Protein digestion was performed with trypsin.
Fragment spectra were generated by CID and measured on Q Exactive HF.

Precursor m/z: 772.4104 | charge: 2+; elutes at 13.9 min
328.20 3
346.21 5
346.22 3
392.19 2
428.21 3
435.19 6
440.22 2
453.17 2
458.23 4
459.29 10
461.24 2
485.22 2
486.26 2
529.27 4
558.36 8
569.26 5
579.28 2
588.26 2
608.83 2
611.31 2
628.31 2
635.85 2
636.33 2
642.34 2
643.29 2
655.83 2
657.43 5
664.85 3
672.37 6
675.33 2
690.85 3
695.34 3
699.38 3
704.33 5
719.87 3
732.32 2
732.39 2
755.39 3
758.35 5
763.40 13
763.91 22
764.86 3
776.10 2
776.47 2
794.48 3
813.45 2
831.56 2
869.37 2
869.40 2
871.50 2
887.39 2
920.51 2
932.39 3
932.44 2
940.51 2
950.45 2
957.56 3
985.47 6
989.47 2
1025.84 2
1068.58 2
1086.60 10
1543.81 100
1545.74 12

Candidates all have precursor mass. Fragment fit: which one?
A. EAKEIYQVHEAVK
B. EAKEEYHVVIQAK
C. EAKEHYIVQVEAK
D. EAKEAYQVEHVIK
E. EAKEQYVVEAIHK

Candidate B. b and y ions matched: 3 for A, 10 for B, 4 for C, 3 for D and 3 for E.

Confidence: firm, 99%
Ion assignments:
- 346.21: y3
- 459.29: y4
- 558.36: y5
- 657.43: y6
- 794.48: y7
- 957.56: y8
- 1086.60: y9
- 672.37: y11++
- 458.23: b4
- 887.39: b7
- 328.20: y3-H2O
- 940.51: y8-NH3
- 1068.58: y9-H2O
- 699.38: y12-NH3++
- 440.22: b4-H2O
- 569.26: b5-H2O
- 732.32: b6-H2O
- 869.37: b7-H2O
- 435.19: b7-H2O++
- 485.22: b8-NH3++
- 690.85: b12-NH3++
- 763.40: precursor-H2O++
- 763.91: precursor-NH3++
- 1543.81: precursor